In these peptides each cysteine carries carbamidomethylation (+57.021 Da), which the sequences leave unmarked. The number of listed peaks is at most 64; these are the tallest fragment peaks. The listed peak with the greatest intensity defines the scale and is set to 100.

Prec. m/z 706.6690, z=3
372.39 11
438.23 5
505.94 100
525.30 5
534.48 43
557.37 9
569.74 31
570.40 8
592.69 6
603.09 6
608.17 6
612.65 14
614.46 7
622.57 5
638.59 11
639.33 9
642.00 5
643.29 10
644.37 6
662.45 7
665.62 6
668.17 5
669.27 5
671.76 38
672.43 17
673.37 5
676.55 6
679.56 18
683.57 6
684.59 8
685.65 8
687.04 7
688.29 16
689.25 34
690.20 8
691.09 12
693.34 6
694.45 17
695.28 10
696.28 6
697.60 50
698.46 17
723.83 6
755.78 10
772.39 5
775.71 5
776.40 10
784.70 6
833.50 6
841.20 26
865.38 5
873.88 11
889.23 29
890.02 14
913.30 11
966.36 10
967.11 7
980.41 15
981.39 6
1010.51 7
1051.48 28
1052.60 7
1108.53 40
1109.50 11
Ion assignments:
557.37: y6
672.43: y7 +D
913.30: y10 +P[Oxidation]GA
1010.51: y11 +P
505.94: y11^2
534.48: y12^2 +G
569.74: y13^2 +A
643.29: y14^2 +F
671.76: y15^2 +G
755.78: y17^2 +PA
841.20: y19^2 +P[Oxidation]G
966.36: y22^2 +PGP
438.23: b5
608.17: b7 +P[Oxidation]G
776.40: b9 +PA
833.50: b10 +G
980.41: b11 +F
1051.48: b12 +A
1108.53: b13 +G
688.29: b16^2 +PP[Oxidation]G
723.83: b17^2 +A
873.88: b20^2 +DGQ
679.56: b16-H2O^2
372.39: y4 or y8^2
673.37: y7+i
981.39: b11+i
1052.60: b12+i
1109.50: b13+i
First choice: GEPGPP[Oxidation]GPAGFAGPP[Oxidation]GADGQPGAK
Probability correct: 0.60
Alternative assignments: GEPGPP[Oxidation]GPAGFAGP[Oxidation]PGADGQPGAK - 0.10; GEPGP[Oxidation]PGPAGFAGPP[Oxidation]GADGQPGAK - 0.10; GEPGPPGP[Oxidation]AGFAGPP[Oxidation]GADGQPGAK - 0.05
Positional isomers that this scan does not fully resolve.
From protein: Collagen alpha-1(I) chain (COL1A1, P02452)
Location: 803-826
Taxon: Homo sapiens

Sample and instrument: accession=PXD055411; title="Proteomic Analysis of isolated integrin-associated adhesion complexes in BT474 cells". Organism(s): Homo sapiens. Sample details: strain: BT474; material: isolated integrin-associated adhesion complexes. Acquisition was done on LTQ FT. The fragment scans are low resolution (about ±0.5 m/z).